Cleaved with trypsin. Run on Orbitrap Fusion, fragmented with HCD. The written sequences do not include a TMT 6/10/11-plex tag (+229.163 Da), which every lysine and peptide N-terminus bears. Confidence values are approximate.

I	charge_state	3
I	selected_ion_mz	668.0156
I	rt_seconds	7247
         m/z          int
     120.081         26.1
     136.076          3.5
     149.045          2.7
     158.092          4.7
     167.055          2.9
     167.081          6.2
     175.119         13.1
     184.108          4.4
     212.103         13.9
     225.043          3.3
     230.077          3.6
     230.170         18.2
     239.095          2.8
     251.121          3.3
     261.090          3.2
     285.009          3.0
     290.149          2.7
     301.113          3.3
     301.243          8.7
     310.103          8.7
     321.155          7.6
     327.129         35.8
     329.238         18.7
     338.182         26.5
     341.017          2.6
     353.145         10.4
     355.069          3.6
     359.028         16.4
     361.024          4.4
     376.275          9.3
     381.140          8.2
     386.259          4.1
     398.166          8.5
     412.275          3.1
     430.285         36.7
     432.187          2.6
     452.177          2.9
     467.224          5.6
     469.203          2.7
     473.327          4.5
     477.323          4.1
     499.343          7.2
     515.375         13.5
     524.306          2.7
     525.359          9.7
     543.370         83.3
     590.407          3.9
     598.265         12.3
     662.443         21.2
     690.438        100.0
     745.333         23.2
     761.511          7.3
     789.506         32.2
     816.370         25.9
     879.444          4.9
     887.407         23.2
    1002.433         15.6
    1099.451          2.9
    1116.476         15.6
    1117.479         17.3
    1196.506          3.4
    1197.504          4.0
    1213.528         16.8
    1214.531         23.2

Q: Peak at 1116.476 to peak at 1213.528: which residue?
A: The distance between the peaks is 97.052, which fits the residue mass of proline (P), 97.053.

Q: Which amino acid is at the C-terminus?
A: R, arginine.

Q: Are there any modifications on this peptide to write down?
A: Nope.

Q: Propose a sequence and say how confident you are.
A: VTLFVPNDAAFMEYR
Chance of being right: 99%

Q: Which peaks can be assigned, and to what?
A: {"120.081": "F immonium", "136.076": "Y immonium", "158.092": "y1-NH3", "175.119": "y1", "184.108": "int PN-CO", "212.103": "int PN", "230.077": "int ND", "230.170": "cleaved tag", "261.090": "int ME", "290.149": "int AAF", "301.113": "int NDA", "301.243": "a1", "321.155": "y2-NH3", "327.129": "int PND", "329.238": "b1", "338.182": "y2", "398.166": "int PNDA", "412.275": "b2-H2O", "430.285": "b2", "467.224": "y3", "469.203": "int PNDAA", "515.375": "a3", "525.359": "b3-H2O", "543.370": "b3", "598.265": "y4", "662.443": "a4", "690.438": "b4", "745.333": "y5", "761.511": "a5", "789.506": "b5", "816.370": "y6", "887.407": "y7", "1002.433": "y8", "1099.451": "y9-NH3", "1116.476": "y9", "1117.479": "y9 isotope", "1196.506": "y10-NH3", "1197.504": "y10-NH3 isotope", "1213.528": "y10", "1214.531": "y10 isotope"}

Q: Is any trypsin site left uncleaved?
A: None present.

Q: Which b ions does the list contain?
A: b1, b2, b3, b4 and b5.

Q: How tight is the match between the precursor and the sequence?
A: The deviation from the calculated m/z of 668.0150 is +0.8 ppm.